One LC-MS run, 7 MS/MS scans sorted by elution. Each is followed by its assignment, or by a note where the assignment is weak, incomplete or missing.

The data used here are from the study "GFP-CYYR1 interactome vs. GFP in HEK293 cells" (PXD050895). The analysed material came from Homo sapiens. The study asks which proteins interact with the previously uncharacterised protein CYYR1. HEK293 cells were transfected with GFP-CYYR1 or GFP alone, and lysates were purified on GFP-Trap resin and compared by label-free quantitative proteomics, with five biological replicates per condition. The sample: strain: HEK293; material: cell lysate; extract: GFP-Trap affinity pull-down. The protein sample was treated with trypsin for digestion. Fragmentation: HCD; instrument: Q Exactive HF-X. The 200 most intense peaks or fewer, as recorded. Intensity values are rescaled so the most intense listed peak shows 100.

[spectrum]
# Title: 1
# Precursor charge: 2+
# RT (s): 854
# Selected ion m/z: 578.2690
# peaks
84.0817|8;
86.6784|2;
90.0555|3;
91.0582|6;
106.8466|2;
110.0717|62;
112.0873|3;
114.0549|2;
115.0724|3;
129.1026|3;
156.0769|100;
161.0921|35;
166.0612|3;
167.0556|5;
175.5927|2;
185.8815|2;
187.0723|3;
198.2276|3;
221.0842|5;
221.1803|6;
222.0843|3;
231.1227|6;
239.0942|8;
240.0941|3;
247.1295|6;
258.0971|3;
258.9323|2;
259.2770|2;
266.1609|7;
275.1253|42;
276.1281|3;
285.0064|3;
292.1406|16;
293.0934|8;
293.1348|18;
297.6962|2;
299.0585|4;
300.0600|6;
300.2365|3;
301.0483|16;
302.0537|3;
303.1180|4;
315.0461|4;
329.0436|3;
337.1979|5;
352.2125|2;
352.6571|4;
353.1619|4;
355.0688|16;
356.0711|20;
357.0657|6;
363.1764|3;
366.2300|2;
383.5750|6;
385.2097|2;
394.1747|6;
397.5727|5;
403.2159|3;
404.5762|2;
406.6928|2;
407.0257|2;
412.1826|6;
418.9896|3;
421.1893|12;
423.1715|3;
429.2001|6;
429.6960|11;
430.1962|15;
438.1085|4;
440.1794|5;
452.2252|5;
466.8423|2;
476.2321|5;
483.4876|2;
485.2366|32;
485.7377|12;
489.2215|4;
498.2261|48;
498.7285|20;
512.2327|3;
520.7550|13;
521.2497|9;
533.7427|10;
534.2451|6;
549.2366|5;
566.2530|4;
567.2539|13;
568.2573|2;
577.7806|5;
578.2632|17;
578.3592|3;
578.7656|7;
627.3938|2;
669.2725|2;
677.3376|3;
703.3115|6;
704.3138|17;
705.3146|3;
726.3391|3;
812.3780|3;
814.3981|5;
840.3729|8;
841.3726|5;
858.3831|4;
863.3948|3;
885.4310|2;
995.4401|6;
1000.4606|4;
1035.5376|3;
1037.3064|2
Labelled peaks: nothing assigned
Peptide call: no peptide assigned

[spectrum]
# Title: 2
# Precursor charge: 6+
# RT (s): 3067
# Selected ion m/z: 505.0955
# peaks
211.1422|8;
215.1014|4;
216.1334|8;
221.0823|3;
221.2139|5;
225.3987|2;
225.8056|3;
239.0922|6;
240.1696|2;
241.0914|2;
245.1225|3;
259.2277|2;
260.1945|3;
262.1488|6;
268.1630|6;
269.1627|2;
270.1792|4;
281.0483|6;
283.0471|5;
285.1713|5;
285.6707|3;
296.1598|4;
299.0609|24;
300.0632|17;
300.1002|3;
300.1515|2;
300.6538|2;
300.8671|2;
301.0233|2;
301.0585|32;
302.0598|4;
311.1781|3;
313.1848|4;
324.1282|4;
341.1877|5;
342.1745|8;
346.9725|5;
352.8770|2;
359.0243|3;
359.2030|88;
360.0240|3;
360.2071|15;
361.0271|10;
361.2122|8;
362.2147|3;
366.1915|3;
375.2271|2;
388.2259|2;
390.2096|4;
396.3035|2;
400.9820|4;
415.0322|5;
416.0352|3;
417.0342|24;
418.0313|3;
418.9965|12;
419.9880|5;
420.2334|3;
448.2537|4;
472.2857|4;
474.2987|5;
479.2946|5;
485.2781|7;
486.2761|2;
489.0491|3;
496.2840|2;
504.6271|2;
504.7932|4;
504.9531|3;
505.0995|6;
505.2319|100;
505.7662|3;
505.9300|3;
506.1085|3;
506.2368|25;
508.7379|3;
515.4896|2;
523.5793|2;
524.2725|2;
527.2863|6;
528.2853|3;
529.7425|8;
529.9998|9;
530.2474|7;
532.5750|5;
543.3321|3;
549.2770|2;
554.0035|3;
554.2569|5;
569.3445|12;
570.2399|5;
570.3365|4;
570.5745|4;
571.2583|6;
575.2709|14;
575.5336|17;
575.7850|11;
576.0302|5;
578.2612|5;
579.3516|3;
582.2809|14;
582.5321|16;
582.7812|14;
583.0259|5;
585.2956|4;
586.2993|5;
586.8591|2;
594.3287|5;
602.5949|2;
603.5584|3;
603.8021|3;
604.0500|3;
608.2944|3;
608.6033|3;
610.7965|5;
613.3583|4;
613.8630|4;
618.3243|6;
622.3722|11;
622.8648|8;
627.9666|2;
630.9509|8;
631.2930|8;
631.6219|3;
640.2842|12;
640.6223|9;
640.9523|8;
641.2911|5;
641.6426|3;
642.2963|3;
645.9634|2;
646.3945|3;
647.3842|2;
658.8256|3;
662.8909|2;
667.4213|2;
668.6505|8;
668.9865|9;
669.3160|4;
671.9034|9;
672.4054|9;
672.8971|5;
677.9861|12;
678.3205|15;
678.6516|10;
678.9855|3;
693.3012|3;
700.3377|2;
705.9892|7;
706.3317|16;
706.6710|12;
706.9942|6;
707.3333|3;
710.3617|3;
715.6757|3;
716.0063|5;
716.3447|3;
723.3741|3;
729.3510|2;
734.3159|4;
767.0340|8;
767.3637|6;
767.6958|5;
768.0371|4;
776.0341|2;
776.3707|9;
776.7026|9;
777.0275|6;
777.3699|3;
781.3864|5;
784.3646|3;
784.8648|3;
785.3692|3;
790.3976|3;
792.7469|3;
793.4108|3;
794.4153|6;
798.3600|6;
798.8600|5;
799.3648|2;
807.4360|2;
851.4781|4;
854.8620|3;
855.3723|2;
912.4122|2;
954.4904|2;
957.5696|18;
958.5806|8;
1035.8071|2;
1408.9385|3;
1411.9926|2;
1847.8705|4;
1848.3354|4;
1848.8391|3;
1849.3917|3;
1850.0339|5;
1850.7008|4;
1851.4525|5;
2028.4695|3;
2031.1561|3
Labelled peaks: 359.2030 [y3], 360.2071 [y3 iso1], 569.3445 [y5], 575.7850 [b11-NH3++], 361.2122 [y3 iso2], 342.1745 [y3-NH3], 268.1630 [internal GPL], 262.1488 [y2], 341.1877 [y3-H2O], 594.3287 [b6-H2O], 285.1713 [y5++], 313.1848 [b3], 324.1282 [internal GEH], 472.2857 [y4], 296.1598 [b3-NH3], 362.2147 [y3 iso3], 366.1915 [b7-H2O++], 245.1225 [y2-NH3], 285.6707 [y5++ iso1], 300.1515 [internal LGE]
Peptide call: QAILGEHPSSFRHDGYGSHGPLLPLPSR - 60%

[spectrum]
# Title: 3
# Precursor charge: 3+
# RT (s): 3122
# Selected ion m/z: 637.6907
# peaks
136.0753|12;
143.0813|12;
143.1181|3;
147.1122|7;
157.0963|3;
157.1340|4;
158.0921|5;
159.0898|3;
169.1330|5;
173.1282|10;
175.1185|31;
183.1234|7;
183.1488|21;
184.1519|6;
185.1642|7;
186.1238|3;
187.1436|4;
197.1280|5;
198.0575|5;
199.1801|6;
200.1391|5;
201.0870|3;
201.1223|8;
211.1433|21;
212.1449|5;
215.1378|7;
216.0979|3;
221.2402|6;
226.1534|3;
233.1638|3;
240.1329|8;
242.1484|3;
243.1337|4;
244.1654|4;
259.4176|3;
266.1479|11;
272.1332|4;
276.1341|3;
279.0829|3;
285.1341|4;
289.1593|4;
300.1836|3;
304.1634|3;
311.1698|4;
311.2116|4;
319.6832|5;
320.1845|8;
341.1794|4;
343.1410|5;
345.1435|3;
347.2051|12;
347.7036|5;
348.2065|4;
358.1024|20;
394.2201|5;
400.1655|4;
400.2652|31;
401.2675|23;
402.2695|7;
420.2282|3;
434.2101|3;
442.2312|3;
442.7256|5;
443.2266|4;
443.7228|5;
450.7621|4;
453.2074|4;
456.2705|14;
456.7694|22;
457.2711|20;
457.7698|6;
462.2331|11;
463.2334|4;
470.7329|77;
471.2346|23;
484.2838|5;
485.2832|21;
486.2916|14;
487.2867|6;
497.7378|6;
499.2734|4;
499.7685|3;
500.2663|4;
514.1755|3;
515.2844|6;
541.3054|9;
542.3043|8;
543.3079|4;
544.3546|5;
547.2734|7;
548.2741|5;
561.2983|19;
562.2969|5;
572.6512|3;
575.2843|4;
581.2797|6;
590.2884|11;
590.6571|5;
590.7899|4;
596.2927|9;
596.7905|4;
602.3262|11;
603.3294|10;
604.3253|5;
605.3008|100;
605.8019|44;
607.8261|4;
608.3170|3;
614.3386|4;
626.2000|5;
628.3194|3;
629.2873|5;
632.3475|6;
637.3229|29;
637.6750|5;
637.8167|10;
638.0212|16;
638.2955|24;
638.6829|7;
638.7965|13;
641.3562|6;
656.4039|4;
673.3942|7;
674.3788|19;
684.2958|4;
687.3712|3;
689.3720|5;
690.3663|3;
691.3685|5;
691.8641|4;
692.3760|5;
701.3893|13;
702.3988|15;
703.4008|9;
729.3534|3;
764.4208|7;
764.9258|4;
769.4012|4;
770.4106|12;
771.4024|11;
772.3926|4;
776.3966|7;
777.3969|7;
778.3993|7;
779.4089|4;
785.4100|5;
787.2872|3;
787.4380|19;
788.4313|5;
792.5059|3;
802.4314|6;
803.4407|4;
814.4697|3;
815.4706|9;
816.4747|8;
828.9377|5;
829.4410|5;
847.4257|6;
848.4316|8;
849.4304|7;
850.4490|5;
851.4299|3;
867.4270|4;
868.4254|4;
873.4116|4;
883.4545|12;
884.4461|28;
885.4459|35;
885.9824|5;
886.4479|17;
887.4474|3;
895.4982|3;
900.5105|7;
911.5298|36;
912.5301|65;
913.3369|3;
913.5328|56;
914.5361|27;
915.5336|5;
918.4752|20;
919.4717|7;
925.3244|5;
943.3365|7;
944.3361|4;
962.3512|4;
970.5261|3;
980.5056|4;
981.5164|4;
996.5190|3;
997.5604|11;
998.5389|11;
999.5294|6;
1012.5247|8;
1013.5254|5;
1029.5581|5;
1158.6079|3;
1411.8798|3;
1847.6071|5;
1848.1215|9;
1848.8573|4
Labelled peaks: nothing assigned
Peptide call: no confident match

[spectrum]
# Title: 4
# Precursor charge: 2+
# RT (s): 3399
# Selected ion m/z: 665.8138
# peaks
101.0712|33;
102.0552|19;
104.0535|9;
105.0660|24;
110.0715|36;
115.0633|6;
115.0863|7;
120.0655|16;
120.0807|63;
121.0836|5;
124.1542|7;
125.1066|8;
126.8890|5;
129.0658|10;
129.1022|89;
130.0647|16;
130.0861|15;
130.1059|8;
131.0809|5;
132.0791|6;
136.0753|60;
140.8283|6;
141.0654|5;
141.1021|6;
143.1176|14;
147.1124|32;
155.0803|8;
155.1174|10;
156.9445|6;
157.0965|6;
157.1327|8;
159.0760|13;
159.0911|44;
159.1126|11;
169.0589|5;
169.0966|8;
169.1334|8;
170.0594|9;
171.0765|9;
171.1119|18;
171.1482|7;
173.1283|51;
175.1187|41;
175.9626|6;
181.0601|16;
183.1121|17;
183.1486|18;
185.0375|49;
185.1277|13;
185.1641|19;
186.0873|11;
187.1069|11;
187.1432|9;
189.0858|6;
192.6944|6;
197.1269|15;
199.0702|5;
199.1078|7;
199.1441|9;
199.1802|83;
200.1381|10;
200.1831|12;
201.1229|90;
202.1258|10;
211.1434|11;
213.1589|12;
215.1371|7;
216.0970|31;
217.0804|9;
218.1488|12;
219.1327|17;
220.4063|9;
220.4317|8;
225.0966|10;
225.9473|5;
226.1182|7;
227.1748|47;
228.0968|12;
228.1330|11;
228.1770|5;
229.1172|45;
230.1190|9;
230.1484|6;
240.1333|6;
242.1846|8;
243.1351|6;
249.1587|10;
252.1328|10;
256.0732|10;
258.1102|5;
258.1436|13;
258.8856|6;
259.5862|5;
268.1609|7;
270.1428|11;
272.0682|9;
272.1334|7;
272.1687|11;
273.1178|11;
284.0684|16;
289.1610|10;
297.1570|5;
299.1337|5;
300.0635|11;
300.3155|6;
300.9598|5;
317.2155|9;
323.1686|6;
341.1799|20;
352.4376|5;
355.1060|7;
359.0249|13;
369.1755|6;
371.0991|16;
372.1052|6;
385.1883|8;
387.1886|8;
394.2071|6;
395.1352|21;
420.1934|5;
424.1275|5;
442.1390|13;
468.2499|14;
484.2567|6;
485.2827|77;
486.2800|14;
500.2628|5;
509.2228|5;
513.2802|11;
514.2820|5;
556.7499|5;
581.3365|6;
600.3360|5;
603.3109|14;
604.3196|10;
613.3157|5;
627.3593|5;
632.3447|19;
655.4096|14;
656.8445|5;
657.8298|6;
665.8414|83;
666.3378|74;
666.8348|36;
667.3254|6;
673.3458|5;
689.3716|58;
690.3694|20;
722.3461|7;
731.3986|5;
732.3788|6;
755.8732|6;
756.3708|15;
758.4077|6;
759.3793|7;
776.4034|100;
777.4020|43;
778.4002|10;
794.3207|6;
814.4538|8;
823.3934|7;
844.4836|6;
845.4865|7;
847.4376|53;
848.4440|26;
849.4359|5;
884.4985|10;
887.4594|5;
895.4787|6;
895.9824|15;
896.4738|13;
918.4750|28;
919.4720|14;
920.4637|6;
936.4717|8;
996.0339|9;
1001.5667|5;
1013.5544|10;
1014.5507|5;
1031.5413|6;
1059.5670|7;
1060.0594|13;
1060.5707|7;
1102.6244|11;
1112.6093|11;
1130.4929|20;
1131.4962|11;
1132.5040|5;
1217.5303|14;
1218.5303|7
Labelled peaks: nothing assigned
Peptide call: unknown

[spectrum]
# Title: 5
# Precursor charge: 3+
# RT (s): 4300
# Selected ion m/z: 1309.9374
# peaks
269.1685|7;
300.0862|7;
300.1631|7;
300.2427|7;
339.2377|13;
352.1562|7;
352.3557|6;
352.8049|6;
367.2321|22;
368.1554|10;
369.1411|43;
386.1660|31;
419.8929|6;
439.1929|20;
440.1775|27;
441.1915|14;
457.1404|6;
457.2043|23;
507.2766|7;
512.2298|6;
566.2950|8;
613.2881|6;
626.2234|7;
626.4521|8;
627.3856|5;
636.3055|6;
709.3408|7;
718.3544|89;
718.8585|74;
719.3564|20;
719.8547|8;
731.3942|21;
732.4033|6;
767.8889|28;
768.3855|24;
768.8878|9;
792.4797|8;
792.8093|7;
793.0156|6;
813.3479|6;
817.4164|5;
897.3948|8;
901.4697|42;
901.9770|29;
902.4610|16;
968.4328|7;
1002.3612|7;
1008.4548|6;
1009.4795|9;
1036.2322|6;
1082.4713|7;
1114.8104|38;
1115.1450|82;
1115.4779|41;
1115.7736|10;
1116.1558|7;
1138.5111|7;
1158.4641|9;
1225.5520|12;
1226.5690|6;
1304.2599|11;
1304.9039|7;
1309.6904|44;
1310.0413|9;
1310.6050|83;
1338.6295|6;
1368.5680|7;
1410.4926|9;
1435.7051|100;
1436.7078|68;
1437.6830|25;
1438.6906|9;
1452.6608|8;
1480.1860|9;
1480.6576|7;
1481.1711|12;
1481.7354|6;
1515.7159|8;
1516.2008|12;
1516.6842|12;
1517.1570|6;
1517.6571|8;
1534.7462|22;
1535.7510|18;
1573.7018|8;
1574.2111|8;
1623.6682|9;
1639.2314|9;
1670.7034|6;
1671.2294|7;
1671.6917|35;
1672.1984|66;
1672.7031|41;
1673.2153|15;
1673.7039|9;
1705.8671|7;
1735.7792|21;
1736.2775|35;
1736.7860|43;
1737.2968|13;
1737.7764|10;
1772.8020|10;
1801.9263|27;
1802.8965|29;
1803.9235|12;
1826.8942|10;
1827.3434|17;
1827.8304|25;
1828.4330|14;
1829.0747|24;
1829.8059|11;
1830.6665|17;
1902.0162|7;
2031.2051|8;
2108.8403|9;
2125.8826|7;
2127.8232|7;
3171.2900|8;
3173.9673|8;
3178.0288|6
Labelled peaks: nothing assigned
Peptide call: no confident match

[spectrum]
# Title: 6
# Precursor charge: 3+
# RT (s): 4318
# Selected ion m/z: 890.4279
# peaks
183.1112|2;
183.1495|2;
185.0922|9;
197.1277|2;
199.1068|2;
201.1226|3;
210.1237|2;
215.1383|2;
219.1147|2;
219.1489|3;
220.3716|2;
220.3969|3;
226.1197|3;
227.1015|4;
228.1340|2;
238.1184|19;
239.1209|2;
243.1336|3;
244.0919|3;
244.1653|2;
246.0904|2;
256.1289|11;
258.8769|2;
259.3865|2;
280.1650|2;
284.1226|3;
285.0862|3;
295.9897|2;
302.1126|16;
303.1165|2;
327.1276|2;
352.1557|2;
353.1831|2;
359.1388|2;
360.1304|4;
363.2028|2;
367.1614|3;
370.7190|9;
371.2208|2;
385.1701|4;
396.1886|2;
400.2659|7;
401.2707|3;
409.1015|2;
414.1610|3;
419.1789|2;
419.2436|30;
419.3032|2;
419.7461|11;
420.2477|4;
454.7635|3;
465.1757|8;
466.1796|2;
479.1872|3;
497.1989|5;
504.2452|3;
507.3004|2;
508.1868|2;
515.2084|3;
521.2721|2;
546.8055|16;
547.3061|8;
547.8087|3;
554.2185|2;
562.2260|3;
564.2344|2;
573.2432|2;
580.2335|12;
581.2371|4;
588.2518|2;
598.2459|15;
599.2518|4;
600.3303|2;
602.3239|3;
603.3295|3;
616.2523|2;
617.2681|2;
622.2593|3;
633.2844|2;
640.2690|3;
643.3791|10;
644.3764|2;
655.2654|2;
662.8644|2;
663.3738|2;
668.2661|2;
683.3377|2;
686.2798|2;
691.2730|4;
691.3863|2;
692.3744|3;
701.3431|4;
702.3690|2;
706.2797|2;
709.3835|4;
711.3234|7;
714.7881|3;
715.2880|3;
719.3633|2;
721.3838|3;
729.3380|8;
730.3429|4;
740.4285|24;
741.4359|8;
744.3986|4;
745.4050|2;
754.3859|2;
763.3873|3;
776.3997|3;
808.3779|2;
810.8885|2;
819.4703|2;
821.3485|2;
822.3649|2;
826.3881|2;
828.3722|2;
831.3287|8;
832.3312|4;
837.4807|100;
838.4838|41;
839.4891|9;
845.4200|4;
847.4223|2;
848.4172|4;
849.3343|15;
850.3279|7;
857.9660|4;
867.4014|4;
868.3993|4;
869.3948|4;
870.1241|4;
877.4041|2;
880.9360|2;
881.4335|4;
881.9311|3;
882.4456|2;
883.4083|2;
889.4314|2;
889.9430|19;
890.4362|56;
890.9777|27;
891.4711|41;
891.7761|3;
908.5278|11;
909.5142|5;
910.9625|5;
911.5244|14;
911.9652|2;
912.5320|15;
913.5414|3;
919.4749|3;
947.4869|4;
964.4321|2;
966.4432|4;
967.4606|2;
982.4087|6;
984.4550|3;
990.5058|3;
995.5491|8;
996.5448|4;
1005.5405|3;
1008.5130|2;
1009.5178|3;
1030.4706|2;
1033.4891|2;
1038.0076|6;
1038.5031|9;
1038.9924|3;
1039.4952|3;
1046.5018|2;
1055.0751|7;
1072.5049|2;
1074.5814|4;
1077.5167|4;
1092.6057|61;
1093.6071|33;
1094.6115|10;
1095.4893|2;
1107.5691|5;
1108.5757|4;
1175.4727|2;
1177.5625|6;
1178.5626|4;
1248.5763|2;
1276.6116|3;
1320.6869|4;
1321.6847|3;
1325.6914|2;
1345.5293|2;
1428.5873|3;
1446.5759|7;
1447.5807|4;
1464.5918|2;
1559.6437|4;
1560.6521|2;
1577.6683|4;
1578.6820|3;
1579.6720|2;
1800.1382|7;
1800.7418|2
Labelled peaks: nothing assigned
Peptide call: no confident match

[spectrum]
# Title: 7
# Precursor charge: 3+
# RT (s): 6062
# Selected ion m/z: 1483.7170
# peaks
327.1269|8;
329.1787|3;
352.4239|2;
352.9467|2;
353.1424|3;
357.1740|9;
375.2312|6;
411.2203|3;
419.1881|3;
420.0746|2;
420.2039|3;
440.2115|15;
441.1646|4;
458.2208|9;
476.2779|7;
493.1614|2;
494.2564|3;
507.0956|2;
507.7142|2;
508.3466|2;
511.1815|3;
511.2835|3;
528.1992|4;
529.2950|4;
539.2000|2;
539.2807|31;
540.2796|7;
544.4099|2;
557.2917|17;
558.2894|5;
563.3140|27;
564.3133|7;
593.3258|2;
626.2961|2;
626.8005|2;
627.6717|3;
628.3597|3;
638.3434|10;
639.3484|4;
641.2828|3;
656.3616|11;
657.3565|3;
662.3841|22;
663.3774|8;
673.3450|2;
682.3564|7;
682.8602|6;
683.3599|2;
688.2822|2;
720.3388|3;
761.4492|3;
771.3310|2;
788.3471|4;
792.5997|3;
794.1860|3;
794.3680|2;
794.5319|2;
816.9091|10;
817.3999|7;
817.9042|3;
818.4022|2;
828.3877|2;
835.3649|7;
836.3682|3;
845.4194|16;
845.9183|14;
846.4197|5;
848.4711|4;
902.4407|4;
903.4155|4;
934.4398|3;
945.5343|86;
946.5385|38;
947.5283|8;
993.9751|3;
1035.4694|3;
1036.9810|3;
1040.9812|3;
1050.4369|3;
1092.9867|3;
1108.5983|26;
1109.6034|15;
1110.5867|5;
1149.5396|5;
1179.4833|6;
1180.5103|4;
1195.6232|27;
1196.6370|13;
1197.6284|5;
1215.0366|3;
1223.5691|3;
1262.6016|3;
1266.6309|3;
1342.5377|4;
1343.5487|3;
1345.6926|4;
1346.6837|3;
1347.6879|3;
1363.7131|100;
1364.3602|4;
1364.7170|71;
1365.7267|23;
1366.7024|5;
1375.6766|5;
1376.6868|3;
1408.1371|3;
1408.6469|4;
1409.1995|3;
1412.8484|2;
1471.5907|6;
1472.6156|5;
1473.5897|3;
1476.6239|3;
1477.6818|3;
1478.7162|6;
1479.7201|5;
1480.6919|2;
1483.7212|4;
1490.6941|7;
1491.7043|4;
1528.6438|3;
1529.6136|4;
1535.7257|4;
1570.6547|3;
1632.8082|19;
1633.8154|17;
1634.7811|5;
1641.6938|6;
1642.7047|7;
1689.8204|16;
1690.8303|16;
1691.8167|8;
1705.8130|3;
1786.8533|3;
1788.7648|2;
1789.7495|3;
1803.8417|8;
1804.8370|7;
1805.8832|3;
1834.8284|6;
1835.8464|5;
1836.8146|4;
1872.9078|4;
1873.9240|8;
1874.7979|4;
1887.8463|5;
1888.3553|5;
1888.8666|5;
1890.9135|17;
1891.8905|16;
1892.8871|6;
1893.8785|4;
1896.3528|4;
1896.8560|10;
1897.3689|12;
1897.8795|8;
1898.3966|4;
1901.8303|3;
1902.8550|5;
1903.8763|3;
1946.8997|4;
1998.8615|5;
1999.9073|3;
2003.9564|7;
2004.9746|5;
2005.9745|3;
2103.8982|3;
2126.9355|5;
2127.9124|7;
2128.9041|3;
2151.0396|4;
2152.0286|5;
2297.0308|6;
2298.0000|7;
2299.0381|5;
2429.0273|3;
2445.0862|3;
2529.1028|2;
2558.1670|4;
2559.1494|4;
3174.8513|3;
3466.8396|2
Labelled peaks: nothing assigned
Peptide call: unassigned